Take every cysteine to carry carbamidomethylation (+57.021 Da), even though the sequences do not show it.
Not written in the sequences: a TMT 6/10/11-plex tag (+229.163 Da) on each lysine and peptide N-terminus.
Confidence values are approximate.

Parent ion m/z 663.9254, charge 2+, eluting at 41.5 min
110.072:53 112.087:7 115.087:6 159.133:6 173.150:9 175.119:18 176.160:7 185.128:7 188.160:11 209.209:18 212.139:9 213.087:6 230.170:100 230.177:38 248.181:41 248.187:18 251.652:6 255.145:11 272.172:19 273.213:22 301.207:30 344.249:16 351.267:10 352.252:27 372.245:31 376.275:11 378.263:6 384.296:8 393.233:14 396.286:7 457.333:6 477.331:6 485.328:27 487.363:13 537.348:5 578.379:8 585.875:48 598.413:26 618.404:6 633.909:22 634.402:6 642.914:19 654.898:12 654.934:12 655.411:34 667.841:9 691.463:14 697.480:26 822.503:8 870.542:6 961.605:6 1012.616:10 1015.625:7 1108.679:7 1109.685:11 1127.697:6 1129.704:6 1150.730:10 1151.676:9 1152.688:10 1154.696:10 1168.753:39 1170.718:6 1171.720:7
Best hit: AALLVTTRPR
Est. probability: 99%
Molecular formula: C56[13C]4H108N17[15N]O15
Intensity explained: 36%
Bond coverage: 7 of 9
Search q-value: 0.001
Precursor neutral mass: 1325.836 Da
Residues the ladder does not order: T6-R8
Annotation:
112.087  immonium R-NH3
175.119  y1
230.170  tag ion
255.145  y2-NH3
272.172  y2
273.213  a1
301.207  b1
344.249  a2
372.245  b2
457.333  a3
485.328  b3
598.413  b4
655.411  precursor-NH3^2
697.480  b5

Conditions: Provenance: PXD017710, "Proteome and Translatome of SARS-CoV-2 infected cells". Source species: Homo sapiens. Recorded for this sample: run type: fraction series; material: cells; fraction: 8. Enzyme used for proteolysis: trypsin. Peptides were fragmented with HCD and the spectra were recorded on Q Exactive HF.